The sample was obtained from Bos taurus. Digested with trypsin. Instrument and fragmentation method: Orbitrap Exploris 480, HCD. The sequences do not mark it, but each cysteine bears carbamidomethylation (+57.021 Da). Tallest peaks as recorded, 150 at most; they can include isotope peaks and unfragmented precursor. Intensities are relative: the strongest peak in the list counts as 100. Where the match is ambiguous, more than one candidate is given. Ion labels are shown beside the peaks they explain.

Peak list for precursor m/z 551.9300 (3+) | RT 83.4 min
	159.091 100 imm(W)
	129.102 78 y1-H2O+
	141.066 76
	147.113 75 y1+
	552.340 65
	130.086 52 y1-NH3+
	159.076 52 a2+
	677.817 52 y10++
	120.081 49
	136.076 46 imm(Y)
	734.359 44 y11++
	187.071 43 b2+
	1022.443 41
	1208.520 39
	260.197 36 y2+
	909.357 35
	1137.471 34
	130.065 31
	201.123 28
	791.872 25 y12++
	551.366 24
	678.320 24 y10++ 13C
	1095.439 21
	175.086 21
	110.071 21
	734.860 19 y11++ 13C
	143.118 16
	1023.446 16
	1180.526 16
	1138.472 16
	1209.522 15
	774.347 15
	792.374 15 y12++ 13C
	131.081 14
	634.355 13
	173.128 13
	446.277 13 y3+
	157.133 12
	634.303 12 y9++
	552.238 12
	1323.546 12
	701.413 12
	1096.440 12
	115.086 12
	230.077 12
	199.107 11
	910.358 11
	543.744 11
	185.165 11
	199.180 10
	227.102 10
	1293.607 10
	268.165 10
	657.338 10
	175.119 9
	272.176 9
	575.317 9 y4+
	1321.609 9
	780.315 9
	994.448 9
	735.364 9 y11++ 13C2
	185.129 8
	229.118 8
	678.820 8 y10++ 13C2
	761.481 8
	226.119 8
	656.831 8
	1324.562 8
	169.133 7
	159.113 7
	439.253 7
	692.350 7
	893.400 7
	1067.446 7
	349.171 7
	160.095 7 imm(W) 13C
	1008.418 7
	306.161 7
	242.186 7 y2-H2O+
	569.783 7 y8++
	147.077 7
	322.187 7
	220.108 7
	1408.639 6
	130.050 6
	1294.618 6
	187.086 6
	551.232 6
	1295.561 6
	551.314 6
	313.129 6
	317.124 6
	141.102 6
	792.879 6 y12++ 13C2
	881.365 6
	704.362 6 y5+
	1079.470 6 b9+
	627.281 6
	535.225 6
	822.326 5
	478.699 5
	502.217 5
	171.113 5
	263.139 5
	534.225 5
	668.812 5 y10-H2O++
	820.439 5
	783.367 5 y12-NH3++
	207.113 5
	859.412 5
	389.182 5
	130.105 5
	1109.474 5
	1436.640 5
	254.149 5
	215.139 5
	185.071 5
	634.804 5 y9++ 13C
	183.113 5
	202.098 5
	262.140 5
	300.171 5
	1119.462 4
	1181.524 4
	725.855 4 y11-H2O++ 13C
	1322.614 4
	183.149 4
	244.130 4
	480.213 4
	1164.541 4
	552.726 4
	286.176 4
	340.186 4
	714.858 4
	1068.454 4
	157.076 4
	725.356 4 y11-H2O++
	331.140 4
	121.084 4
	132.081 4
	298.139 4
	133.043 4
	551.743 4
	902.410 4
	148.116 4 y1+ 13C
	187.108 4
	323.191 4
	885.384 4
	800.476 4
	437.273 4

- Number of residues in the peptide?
  The peptide is 13 residues long.

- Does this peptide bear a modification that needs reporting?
  No, nothing to report.

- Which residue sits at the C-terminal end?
  Lysine (K)

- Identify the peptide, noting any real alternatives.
  ADLSERDYEEWLK [99%]

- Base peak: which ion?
  The ion imm(W) gives the peak at m/z 159.091; it corresponds to the immonium ion of tryptophan.